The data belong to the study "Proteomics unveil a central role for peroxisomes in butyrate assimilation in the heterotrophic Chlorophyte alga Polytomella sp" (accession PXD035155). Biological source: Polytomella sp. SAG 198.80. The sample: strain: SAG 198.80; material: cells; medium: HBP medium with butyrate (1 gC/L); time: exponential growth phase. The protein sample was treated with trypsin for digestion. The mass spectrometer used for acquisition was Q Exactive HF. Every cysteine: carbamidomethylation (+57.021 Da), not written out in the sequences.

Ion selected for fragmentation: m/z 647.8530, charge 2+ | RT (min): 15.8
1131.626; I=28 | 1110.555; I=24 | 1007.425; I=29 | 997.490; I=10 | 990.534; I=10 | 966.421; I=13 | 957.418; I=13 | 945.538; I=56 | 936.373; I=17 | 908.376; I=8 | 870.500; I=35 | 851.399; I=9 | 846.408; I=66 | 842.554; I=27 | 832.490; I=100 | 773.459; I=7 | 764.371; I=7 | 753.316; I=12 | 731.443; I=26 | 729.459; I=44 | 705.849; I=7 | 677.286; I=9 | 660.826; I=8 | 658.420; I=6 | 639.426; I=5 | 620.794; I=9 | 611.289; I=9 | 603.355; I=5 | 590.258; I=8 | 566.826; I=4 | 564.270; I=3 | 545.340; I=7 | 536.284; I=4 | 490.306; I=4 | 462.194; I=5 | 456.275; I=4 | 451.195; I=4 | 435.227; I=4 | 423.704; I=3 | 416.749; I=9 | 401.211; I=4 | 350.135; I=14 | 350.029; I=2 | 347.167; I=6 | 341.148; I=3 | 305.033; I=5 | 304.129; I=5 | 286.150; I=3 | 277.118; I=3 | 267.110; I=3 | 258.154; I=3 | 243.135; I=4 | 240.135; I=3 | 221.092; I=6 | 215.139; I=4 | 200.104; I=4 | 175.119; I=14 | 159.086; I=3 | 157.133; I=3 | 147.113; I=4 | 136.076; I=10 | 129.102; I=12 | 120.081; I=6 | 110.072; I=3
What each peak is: 175.119 (y1), 545.340 (y4), 731.443 (y6), 832.490 (y7), 416.749 (y7^2+), 1131.626 (y10), 221.092 (b2), 350.135 (b3), 564.270 (b5), 286.150 (y2-H2O), 136.076 (immonium Y)
Possible peptides:
1. YGEITSVKIER	secure, 99%
Molecular formula: C57H95N15O19 | Calculated monoisotopic mass: 1293.6929 Da | Intensity explained: 28% | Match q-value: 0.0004 | Residues whose order the peaks leave open: S6-V7, K8-E10